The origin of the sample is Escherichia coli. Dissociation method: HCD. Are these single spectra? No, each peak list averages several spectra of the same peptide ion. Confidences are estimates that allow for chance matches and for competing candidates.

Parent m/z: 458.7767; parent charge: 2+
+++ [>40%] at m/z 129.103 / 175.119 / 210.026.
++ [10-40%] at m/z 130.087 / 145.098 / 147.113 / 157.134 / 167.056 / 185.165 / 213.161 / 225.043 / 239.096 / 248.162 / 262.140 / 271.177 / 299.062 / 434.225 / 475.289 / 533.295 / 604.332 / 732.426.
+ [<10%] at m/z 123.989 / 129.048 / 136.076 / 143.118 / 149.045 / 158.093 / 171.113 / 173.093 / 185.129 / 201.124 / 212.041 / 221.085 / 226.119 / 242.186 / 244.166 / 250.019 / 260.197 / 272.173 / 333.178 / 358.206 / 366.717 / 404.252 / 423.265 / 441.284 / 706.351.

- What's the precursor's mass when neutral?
  By the relation M = (m/z − 1.00728) × 2, M is 915.539 Da.

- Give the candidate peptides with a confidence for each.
  ALKEAGSLK - 0.99

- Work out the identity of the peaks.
  y1-H2O (129.103) | y1-NH3 (130.087) | y1 (147.113) | a2 (157.134) | b2 (185.129) | y2-H2O (242.186) | y2 (260.197) | y7-NH3++ (358.206) | y7++ (366.717) | y4 (404.252) | y5 (475.289) | y6 (604.332) | y7 (732.426)

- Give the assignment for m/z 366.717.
  m/z 366.717 = y7++; the last 7 residues (KEAGSLK), charge 2+.

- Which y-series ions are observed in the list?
  y1, y2, y4, y5, y6 and y7.

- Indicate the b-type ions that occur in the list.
  b2.